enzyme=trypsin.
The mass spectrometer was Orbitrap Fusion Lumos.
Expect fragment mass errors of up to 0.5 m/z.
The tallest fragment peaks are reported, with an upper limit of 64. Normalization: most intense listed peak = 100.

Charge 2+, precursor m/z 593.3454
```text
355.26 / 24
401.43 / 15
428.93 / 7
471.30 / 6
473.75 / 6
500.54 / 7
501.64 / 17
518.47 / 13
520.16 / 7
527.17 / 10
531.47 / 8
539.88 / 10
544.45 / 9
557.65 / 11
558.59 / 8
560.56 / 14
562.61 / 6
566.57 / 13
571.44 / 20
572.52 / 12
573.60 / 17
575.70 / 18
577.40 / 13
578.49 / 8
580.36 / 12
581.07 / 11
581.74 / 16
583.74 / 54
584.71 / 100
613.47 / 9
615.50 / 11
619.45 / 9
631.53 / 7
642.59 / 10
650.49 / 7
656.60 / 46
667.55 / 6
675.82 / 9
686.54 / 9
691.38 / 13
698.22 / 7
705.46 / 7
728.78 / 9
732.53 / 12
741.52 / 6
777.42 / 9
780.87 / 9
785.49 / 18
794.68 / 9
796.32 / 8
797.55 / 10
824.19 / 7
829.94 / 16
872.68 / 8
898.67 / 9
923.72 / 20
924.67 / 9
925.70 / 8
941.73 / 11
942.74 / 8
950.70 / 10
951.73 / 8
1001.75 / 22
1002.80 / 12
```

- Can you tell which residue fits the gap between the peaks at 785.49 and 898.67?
  The residue mass of leucine or isoleucine (L/I) is 113.08, which matches the gap of 113.18.

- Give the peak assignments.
  y3 = 401.43; y4 = 500.54; y9(2+) = 501.64; b5 = 544.45; y5 = 571.44; p-H2O(2+) = 584.71; b6 = 615.50; y6 = 642.59; b7 = 686.54; b8 = 785.49; y8 = 872.68; b9 = 898.67; y9 = 1001.75; y9 13C = 1002.80

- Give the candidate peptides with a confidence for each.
  AIEETAAVILR
Assignment confidence: 99%

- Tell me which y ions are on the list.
  y3, y4, y5, y6, y8 and y9.

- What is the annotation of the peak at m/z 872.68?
  The ion y8 accounts for m/z 872.68: the last 8 residues (ETAAVILR), charge 1+.

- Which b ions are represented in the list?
  b5, b6, b7, b8 and b9.